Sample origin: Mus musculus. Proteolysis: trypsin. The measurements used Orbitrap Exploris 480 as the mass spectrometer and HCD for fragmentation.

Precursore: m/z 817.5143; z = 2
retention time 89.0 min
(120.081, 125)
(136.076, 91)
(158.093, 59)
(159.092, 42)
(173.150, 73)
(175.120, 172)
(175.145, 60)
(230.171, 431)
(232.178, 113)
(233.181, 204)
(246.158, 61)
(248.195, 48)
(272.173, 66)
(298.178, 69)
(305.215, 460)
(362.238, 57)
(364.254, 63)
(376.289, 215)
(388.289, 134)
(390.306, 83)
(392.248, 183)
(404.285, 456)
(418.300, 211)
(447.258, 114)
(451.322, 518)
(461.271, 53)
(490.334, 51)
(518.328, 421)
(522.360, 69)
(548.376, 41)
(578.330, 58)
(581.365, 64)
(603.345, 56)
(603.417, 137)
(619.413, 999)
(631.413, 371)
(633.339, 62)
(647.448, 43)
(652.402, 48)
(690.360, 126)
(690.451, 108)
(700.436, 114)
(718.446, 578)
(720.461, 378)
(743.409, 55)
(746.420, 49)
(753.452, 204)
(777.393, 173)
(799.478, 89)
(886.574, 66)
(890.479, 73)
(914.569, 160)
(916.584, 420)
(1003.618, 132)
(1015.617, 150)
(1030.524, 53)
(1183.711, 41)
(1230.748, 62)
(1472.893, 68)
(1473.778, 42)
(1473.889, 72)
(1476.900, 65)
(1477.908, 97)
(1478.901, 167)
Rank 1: [+304.2071]-VNLSPVTPAK[+304.2071] (very strong, 99%)
PTMs: a TMTpro tag on the N-terminus and a TMTpro tag on K10; Formula: C62[13C]14H130N14[15N]4O20; Theoretical neutral mass: 1633.0060 Da; Cleavages seen: 8 of 9; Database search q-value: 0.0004; From protein: Capping protein-inhibiting regulator of actin dynamics (Cracd, Q5PR69); Protein positions: 633-642
Interpreted peaks: internal LSP = 298.178, intact tag = 305.215, a1 = 376.289, b1 = 404.285, y1 = 451.322, a2 = 490.334, b2 = 518.328, y2 = 522.360, a3 = 603.417, y3 = 619.413, b3 = 631.413, a4 = 690.451, b4-H2O = 700.436, b4 = 718.446, y4 = 720.461, a6 = 886.574, b6 = 914.569, y6 = 916.584, y7 = 1003.618, b7 = 1015.617, b9 = 1183.711, y9 = 1230.748